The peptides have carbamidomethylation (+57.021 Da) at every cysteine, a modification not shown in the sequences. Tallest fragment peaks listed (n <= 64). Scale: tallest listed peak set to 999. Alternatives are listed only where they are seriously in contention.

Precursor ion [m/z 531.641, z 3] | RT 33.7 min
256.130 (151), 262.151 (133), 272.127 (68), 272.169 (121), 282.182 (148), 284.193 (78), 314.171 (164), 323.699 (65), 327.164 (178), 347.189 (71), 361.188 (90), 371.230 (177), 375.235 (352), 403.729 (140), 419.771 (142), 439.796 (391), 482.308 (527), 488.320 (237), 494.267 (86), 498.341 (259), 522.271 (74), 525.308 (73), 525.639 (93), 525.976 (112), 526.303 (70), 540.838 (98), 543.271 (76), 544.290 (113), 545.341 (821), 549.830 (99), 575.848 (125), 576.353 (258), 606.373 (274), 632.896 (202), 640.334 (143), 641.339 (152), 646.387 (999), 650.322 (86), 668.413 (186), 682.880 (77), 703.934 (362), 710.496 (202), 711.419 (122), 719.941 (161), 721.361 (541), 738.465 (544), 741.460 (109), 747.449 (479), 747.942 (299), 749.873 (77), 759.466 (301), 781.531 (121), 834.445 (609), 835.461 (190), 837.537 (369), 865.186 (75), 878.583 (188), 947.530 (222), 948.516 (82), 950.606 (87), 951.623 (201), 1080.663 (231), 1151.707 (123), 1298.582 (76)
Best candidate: GDVLHQALLTGLLSR - high
Mods: none
Theoretical neutral mass: 1591.9046 Da
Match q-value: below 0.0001
Measured neutral mass: 1591.901 Da
Matched peaks: y2 (262.151), y3 (375.235), y4 (488.320), y5 (545.341), y6 (646.387), y6^2 (323.699), y7 (759.466), b3 (272.127), b5 (522.271), b6 (650.322), b7 (721.361), b7^2 (361.188), b8 (834.445), b9 (947.530), y7-H2O (741.460), y7-H2O^2 (371.230), b11-H2O^2 (544.290), p-H2O^3 (525.639), p-NH3^3 (525.976)

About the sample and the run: Source species: Myxococcus xanthus. Recorded for this sample: material: cells; treatment: biotin 100 µM and cephalexin 35 µg/ml; time: 4 h; medium: 1% CTT liquid medium; extract: streptavidin enrichment of biotinylated proteins, on-bead tryptic digest. Enzyme used for proteolysis: trypsin. Spectra from Orbitrap Exploris 480, fragmentation method HCD.